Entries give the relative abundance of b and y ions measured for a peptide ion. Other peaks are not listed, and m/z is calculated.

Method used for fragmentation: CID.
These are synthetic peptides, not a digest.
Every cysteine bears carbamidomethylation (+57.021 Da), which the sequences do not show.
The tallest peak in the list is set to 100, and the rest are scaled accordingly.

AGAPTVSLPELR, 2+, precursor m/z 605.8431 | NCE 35
{288.203, 3} <y2+>
{297.156, 1} <b4+>
{398.203, 2} <b5+>
{497.272, 21} <b6+>
{506.295, 100} <y9++>
{514.298, 32} <y4+>
{541.814, 10} <y10++>
{584.304, 4} <b7+>
{627.382, 9} <y5+>
{697.388, 13} <b8+>
{714.414, 39} <y6+>
{813.483, 7} <y7+>
{914.531, 3} <y8+>
{923.483, 2} <b10+>
{1011.583, 5} <y9+>
{1036.567, 1} <b11+>

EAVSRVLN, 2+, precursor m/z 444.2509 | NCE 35
{133.061, 92} <y1+>
{201.087, 21} <b2+>
{246.145, 79} <y2+>
{300.155, 17} <b3+>
{344.211, 46} <y6++>
{345.213, 29} <y3+>
{378.224, 8} <b7++>
{379.730, 4} <y7++>
{387.187, 8} <b4+>
{501.314, 33} <y4+>
{543.289, 12} <b5+>
{588.346, 100} <y5+>
{642.357, 21} <b6+>
{687.415, 38} <y6+>
{755.441, 58} <b7+>
{758.452, 8} <y7+>

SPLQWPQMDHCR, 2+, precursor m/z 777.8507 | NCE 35
{298.176, 4} <b3+>
{335.150, 2} <y2+>
{426.235, 10} <b4+>
{472.209, 15} <y3+>
{565.237, 5} <y8++>
{587.235, 7} <y4+>
{612.314, 21} <b5+>
{629.266, 10} <y9++>
{685.808, 21} <y10++>
{690.795, 2} <b11++>
{709.367, 2} <b6+>
{718.276, 6} <y5+>
{734.335, 11} <y11++>
{846.335, 4} <y6+>
{943.387, 100} <y7+>
{968.466, 5} <b8+>
{1083.493, 8} <b9+>
{1129.467, 36} <y8+>
{1220.552, 3} <b10+>
{1257.525, 5} <y9+>
{1370.609, 2} <y10+>
{1380.582, 2} <b11+>

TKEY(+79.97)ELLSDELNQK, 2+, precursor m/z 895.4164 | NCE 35
{275.171, 2} <y2+>
{359.193, 4} <b3+>
{389.214, 9} <y3+>
{502.298, 14} <y4+>
{522.736, 1} <b8++>
{594.809, 1} <y10++>
{602.222, 7} <b4+>
{631.341, 36} <y5+>
{701.313, 2} <b11++>
{716.324, 1} <y11++>
{731.265, 13} <b5+>
{746.368, 27} <y6+>
{758.334, 1} <b12++>
{822.364, 11} <b13++>
{833.400, 100} <y7+>
{844.349, 28} <b6+>
{844.893, 8} <y13++>
{946.484, 46} <y8+>
{957.433, 66} <b7+>
{1044.465, 14} <b8+>
{1059.568, 27} <y9+>
{1159.492, 31} <b9+>
{1188.611, 14} <y10+>
{1288.534, 15} <b10+>
{1401.619, 15} <b11+>
{1431.640, 10} <y11+>
{1515.661, 12} <b12+>
{1560.683, 14} <y12+>
{1643.720, 6} <b13+>

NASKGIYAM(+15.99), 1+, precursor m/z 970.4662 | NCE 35
{400.154, 4} <y3+>
{401.214, 4} <b4+>
{458.236, 8} <b5+>
{513.238, 3} <y4+>
{570.259, 9} <y5+>
{571.320, 59} <b6+>
{698.354, 31} <y6+>
{734.383, 56} <b7+>
{785.386, 39} <y7+>
{805.420, 100} <b8+>
{856.423, 7} <y8+>

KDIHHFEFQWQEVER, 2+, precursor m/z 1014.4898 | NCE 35
{357.213, 1} <b3+>
{403.230, 7} <y3+>
{494.272, 28} <b4+>
{532.273, 8} <y4+>
{631.331, 23} <b5+>
{660.331, 12} <y5+>
{699.328, 2} <y10++>
{767.857, 44} <y11++>
{778.399, 17} <b6+>
{813.378, 1} <b12++>
{836.387, 31} <y12++>
{846.410, 21} <y6+>
{892.929, 86} <y13++>
{907.442, 23} <b7+>
{927.434, 1} <b14++>
{950.442, 36} <y14++>
{974.469, 17} <y7+>
{1054.510, 11} <b8+>
{1121.537, 53} <y8+>
{1182.569, 13} <b9+>
{1250.580, 51} <y9+>
{1368.648, 10} <b10+>
{1397.648, 100} <y10+>
{1496.707, 7} <b11+>
{1534.707, 76} <y11+>
{1625.750, 5} <b12+>
{1671.766, 4} <y12+>
{1724.818, 3} <b13+>
{1784.850, 3} <y13+>
{1853.861, 8} <b14+>